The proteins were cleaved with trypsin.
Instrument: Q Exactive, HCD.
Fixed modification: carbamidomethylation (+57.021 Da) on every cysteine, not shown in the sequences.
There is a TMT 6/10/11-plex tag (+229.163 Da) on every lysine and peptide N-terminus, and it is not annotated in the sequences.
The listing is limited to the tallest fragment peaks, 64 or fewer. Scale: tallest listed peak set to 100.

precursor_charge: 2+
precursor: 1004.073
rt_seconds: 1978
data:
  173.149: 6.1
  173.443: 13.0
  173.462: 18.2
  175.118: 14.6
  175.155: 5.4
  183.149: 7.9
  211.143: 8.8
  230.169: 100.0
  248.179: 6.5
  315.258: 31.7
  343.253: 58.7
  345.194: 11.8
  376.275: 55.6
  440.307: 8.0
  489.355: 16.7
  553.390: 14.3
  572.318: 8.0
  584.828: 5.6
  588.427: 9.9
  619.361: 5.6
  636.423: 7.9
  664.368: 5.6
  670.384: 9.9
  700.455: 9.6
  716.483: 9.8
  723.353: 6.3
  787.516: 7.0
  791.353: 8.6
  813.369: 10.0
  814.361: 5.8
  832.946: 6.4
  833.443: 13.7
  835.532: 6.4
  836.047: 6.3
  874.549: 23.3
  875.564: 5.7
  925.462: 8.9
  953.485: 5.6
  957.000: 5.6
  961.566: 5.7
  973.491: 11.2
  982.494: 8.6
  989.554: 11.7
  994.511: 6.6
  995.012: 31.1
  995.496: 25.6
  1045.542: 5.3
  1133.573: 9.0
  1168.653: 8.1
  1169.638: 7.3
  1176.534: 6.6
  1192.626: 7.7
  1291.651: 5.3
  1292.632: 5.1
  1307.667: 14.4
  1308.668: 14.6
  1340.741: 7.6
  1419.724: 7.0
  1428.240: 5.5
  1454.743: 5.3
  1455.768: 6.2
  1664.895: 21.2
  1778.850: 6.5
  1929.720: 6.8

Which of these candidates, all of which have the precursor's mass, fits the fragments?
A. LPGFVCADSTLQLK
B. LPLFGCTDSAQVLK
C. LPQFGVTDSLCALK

The answer is B. Matches among the b and y ions: 6 for A, 17 for B and 6 for C.

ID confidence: very strong
Peak identities:
y1: 376.275
y2: 489.355
y3: 588.427
y4: 716.483
y5: 787.516
y6: 874.549
y10: 1307.667
y11: 1454.743
y13: 1664.895
y13^2: 832.946
b1: 343.253
b2: 440.307
b3: 553.390
b4: 700.455
b8: 1133.573
b10: 1291.651
b11: 1419.724
a1: 315.258
cleaved tag: 230.169
y10 13C: 1308.668